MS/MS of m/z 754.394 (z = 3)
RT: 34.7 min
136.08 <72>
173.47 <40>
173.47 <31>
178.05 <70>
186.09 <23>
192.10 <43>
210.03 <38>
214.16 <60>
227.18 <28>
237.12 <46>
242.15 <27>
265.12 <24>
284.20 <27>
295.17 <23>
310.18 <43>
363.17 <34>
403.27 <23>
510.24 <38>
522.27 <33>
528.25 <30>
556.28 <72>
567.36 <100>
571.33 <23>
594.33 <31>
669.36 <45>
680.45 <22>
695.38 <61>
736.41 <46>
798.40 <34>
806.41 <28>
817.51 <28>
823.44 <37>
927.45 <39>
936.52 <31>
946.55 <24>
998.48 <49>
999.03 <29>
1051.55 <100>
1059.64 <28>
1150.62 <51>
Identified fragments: 310.18 (y2+), 594.33 (y5+), 695.38 (y6+), 823.44 (y7+), 936.52 (y8+), 1051.55 (y9+), 1150.62 (y10+), 242.15 (b2+), 556.28 (b5+), 669.36 (b6+), 798.40 (b7+), 927.45 (b8+), 998.48 (b9+), 806.41 (y7-NH3+), 214.16 (a2+), 186.09 (internal NA), 284.20 (internal ALV), 136.08 (immonium Y)
Suggested sequence: (cam)-AINAEIEEALVDIQTGQVYK
Confidence in the match: 60%

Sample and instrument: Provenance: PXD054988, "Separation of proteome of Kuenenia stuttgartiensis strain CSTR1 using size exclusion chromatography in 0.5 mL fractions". The sample was sourced from Candidatus Kuenenia stuttgartensis. Sample conditions: run type: fraction series; strain: CSTR1; material: cell extract; extract: size exclusion fraction F3 (0.5 mL); fraction: F3. Digestion: trypsin. Fragmentation was carried out by HCD, with Orbitrap Fusion as the instrument.